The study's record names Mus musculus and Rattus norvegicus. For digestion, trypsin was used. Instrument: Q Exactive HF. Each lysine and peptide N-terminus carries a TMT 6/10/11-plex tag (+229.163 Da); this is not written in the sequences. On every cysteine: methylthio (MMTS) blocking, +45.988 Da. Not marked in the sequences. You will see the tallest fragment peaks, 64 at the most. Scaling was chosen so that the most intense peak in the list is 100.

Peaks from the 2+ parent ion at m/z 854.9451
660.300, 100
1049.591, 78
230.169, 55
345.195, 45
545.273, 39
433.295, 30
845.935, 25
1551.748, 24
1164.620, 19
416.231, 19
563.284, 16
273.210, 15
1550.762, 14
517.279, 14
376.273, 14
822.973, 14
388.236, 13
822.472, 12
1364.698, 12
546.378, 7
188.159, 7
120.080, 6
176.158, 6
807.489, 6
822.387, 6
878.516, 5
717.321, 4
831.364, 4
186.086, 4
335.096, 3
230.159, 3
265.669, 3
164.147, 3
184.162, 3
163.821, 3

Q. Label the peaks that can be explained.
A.
* 376.273 = y1
* 433.295 = y2
* 546.378 = y3
* 807.489 = y5
* 1049.591 = y8
* 1164.620 = y9
* 1364.698 = y11
* 345.195 = b1
* 416.231 = b2
* 545.273 = b3
* 660.300 = b4
* 717.321 = b5
* 831.364 = b6
* 388.236 = a2
* 517.279 = a3
* 845.935 = precursor-H2O++
* 186.086 = int(NA)
* 120.080 = imm. F
* 230.169 = intact tag

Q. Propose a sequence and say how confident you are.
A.
1. DAEDGNANFLGK, probability 0.99

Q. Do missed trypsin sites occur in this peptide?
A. The peptide contains none.

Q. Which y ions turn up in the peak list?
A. y1, y2, y3, y5, y8, y9 and y11.

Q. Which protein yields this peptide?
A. Guanylate cyclase soluble subunit alpha-1 (Gucy1a1, P19686, Rattus norvegicus), residues 674 to 685; it is shared, with other genes numbering 1.